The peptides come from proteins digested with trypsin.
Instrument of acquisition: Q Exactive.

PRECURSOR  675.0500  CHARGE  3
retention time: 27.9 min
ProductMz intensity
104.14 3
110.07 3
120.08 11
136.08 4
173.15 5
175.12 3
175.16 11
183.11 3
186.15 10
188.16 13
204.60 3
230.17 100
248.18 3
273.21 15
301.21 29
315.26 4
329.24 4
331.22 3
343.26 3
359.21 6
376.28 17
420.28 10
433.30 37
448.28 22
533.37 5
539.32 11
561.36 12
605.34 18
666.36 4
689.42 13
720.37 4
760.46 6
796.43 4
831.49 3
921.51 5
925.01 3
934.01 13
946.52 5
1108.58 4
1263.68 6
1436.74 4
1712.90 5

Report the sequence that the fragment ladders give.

The precursor at m/z 675.0500, charge 3+, has a neutral mass of 2022.128 Da.

Stepping through the y ions from the C-terminus, beginning from water plus a proton (19.018):
y1 376.28: +357.26 = K(+229.16)
y2 433.30: +57.02 = G
y4 605.34: +172.04 = tentatively D + G, order unknown
y5 720.37: +115.03 = D
y ion 1263.68: +543.31 = an unassigned stretch
From the final y ion to the whole peptide (MH+): 759.46 = an unassigned stretch

With a proton (1.007) as the starting point, the b ladder from the N-terminus reads:
b1 301.21: +300.20 = A with the terminal +229.16
b2 448.28: +147.07 = F
b3 561.36: +113.08 = L/I
b4 689.42: +128.06 = Q
b5 760.46: +71.04 = A
b6 831.49: +71.03 = A
b7 946.52: +115.03 = D

Given the precursor mass, the b ion at 946.52 and the y ion at 720.37 break bonds that are 357.25 apart: K(+229.16)

Reading, N- to C-terminus: (+229.16)-AFLQAADK(+229.16)D{172.04}GK(+229.16) (unresolved stretches are given as masses). Mass does not tell L from I, so L stands for either.

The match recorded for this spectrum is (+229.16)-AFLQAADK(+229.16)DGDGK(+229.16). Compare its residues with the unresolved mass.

Gap 172.04 -> GD (172.048)
Its calculated mass is 2022.135 Da, and the precursor gives 2022.128.

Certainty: confident, 99%
Annotated peaks:
120.08 → imm(F)
230.17 → whole tag
273.21 → a1
301.21 → b1
376.28 → y1
420.28 → a2
433.30 → y2
448.28 → b2
533.37 → a3
539.32 → y6^2
561.36 → b3
605.34 → y4
689.42 → b4
720.37 → y5
760.46 → b5
831.49 → b6
946.52 → b7
1263.68 → y8